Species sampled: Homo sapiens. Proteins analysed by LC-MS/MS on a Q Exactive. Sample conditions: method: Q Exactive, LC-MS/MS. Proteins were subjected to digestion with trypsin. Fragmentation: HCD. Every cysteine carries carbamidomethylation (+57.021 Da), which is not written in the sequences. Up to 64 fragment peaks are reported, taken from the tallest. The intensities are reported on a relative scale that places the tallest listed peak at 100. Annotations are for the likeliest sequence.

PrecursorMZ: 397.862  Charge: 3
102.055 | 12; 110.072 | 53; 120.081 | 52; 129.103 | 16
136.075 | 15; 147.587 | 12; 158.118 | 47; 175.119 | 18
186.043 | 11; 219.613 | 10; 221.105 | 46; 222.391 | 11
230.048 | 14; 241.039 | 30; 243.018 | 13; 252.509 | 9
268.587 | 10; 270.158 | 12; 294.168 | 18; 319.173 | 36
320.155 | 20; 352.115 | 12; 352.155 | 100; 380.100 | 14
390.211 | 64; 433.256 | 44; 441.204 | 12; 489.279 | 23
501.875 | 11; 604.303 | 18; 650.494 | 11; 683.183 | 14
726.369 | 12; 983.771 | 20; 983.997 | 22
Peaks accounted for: 110.072 immonium H, 120.081 immonium F, 147.587 b(2)^2+, 175.119 y(1), 221.105 b(3)^2+, 294.168 b(2), 319.173 y(3), 352.155 b(5)^2+, 390.211 y(4), 441.204 b(3), 489.279 y(5), 604.303 y(6)
Plausible peptides:
1. RHM(+15.99)FDVASGR 99%
Modifications: oxidation on M3 | Molecular formula: C49H78N18O15S | Monoisotopic mass: 1190.5615 Da | Share of listed intensity explained: 54% | Bond coverage: 7 of 9 | Species: Homo sapiens | Neutral mass: 1190.564 Da